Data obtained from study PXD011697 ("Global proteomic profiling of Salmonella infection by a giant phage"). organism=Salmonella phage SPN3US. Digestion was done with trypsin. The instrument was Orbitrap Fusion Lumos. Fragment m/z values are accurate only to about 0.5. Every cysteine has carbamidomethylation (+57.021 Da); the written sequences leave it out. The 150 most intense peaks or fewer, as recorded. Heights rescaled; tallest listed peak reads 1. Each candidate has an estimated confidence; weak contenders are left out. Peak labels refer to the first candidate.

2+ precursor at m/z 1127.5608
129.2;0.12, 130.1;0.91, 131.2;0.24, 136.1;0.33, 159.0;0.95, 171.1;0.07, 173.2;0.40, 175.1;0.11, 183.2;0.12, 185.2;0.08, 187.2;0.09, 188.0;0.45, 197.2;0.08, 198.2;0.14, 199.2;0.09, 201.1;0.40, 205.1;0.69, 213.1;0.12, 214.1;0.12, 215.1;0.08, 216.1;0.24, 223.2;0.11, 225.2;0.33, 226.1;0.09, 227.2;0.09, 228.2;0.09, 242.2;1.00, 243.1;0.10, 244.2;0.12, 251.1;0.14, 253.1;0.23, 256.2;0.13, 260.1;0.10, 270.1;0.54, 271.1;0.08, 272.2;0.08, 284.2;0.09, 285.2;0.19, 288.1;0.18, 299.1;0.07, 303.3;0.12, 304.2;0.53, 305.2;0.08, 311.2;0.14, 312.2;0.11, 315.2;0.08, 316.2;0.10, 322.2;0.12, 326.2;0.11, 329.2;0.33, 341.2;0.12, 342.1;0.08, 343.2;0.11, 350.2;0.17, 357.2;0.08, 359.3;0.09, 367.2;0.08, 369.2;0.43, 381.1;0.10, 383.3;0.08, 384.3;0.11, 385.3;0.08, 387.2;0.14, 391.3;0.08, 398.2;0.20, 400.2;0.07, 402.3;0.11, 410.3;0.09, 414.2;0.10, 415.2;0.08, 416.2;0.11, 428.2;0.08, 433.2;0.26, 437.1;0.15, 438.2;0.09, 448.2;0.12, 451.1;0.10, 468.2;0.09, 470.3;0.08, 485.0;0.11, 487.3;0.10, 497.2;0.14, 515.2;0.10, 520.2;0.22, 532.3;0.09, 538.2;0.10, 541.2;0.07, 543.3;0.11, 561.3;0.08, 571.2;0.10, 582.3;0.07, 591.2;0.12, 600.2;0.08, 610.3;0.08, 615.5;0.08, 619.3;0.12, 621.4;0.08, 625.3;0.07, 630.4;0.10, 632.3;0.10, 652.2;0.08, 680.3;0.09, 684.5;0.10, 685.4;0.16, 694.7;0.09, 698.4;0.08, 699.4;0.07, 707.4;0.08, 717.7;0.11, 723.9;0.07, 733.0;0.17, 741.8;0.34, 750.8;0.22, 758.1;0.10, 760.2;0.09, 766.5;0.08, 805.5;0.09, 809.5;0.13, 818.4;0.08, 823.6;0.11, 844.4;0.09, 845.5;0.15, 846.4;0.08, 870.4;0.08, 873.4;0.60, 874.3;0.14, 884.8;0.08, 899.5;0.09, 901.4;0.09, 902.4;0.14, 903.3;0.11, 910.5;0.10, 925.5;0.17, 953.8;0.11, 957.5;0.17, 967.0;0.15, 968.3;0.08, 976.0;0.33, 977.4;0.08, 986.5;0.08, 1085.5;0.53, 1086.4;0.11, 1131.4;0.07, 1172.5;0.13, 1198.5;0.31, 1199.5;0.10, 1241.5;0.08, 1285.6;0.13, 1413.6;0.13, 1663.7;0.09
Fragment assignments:
205.1  y1 +W
304.2  y2 +V
591.2  y4 +WT
870.4  y14(2+)
242.2  b2 +IQ
329.2  b3 +S
416.2  b4 +S
515.2  b5 +V
873.4  b8 +TTR
1085.5  b10 +PD
1198.5  b11 +I
976.0  b17(2+)
387.2  y3-H2O
225.2  b2-NH3
311.2  b3-H2O
398.2  b4-H2O
497.2  b5-H2O
214.1  a2
487.3  a5
845.5  a8
136.1  imm. Y
159.0  imm. W
874.3  b8 isotope
1086.4  b10 isotope
1199.5  b11 isotope
Top candidate: IQSSVTTRPDISQSYWTVW
Est. probability: 0.99
PTMs: none | Formula: C102H152N26O32 | Calculated monoisotopic mass: 2253.1066 Da | Precursor error: +0.2 ppm | Share of listed intensity explained: 32% | Residues the ladder does not order: I1-Q2, T6-R8, P9-D10, S12-Y15, W16-T17